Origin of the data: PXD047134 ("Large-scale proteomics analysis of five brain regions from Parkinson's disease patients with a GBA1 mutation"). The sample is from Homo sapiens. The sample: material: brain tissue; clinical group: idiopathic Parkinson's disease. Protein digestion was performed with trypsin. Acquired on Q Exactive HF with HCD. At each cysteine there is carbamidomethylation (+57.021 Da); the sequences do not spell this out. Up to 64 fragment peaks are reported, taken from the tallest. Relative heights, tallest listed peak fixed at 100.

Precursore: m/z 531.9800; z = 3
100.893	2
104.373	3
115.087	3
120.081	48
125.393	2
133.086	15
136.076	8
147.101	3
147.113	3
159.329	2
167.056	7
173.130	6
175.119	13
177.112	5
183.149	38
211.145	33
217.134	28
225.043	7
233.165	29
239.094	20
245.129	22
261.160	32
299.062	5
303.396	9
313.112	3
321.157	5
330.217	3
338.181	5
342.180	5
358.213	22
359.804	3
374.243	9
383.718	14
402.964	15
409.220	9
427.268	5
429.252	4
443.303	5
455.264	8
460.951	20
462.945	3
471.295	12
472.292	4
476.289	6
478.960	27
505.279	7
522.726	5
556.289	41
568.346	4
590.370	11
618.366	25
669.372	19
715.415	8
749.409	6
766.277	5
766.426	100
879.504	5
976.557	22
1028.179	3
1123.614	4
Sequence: LFLPFPLPLFAYR
Reliability: very strong, 99%
Modified residues: none; Elemental formula: C84H120N16O15; Precursor mass error: +3.9 ppm; Share of listed intensity explained: 75%; Taxon: Homo sapiens; Precursor neutral mass: 1592.918 Da
Interpreted peaks:
* 766.426 = y6
* 120.081 = F immonium
* 556.289 = y4
* 183.149 = int(LP-CO)
* 211.145 = int(LP)
* 261.160 = b2
* 233.165 = a2
* 217.134 = int(PF-CO)
* 618.366 = b5
* 976.557 = y8
* 358.213 = int(FLP)
* 245.129 = int(PF)
* 669.372 = y5
* 383.718 = y6 2+
* 175.119 = y1
* 471.295 = b4
* 590.370 = a5
* 409.220 = y3
* 374.243 = b3
* 715.415 = b6
* 136.076 = Y immonium
* 455.264 = int(LPFP)
* 505.279 = int(FLPF)
* 749.409 = y6-NH3
* 342.180 = int(PFP)
* 443.303 = a4
* 321.157 = y2-NH3
* 338.181 = y2
* 879.504 = y7
* 568.346 = int(PLPLF)
* 429.252 = int(PLFA)
* 1123.614 = y9